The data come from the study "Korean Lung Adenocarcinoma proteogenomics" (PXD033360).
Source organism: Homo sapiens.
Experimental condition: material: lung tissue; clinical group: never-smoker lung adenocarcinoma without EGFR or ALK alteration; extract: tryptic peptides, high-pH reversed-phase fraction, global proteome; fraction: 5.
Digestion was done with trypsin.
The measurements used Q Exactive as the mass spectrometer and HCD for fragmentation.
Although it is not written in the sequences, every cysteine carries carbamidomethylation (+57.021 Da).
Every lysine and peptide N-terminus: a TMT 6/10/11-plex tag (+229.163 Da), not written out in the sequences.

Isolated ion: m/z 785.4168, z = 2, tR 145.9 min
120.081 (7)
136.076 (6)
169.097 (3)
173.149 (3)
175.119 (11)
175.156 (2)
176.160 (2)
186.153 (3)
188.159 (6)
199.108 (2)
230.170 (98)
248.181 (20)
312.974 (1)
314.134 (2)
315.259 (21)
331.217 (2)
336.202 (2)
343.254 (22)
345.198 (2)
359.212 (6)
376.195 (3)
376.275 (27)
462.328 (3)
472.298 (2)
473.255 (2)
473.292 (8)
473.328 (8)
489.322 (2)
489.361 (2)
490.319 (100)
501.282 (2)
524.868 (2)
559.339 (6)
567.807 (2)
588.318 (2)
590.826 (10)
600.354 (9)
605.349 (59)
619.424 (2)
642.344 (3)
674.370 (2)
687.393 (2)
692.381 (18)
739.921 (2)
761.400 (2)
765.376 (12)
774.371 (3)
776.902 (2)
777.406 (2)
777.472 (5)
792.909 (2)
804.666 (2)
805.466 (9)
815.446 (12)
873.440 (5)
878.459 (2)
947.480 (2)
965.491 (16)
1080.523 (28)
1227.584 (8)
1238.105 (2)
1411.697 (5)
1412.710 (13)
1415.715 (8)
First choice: LMM[+15.9949]AWSDNK
ID confidence: favoured, 75%
Other candidates: LM[+15.9949]MAWSDNK [outside chance, 10%]
The site of the modification is ambiguous.
Protein: NACHT, LRR and PYD domains-containing protein 4 (NLRP4, Q96MN2) | Protein positions: 168-176
Marked peaks under the best match: {"230.17": "intact tag", "315.26": "a1", "343.25": "b1", "376.28": "y1", "473.29": "y2-NH3", "490.32": "y2", "588.32": "y3-NH3", "605.35": "y3", "674.37": "b4-H2O", "692.38": "y4", "776.90": "precursor-NH3++", "777.41": "precursor-NH3++ 13C", "878.46": "b5", "947.48": "b6-H2O", "965.49": "b6", "1080.52": "b7", "1227.58": "y8"}